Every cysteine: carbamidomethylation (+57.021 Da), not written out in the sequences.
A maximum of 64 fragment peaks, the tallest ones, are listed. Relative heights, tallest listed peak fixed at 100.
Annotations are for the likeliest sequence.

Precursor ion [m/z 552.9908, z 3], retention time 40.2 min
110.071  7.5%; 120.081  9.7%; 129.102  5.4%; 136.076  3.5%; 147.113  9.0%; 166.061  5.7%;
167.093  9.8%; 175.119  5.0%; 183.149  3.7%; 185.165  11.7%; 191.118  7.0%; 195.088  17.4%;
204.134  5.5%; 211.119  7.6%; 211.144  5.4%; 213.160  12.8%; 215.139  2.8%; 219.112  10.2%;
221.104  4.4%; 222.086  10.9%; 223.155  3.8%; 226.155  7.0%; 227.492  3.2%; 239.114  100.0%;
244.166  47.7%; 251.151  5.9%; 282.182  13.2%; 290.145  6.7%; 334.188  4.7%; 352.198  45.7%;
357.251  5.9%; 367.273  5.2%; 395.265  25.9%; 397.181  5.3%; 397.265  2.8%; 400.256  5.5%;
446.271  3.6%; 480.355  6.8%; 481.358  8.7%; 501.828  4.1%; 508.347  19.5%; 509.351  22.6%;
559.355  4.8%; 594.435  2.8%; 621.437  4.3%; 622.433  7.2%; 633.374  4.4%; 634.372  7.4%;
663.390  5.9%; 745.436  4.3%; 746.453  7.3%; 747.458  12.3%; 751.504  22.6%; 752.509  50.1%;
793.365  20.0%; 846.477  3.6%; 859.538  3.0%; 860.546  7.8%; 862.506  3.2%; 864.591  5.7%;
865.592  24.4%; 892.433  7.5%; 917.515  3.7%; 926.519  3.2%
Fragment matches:
- Imm-H, 110.07
- Imm-F, 120.08
- y1-H2O, 129.10
- y1, 147.11
- a2, 191.12
- y2, 204.13
- b2, 219.11
- y4, 400.26
- y13(2+), 663.39
- y15-H2O(2+), 746.45
Suggested sequence: FALPTAHHVLGLPVGK (prob. 0.90)
Mods: none
Chemical formula: C79H125N21O18
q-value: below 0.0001
Source protein: NADH-cytochrome b5 reductase 1 (CYB5R1, Q3MHW9)
Species: Bos taurus
Measured neutral mass: 1655.951 Da
Apparently also in the isolation window: THLPLALLPK (2+), giving b2 239.11, y2 244.17, b3 352.20, y3 357.25, b6 633.37, y7 751.50, b8 859.54, y8 864.59

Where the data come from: In terms of species, the sample is from Bos taurus. Conditions of this sample: strain: Holstein; material: rumen epithelium. Enzymatic digestion was performed using trypsin. The instrument in this experiment was Q Exactive HF; ions were fragmented by HCD.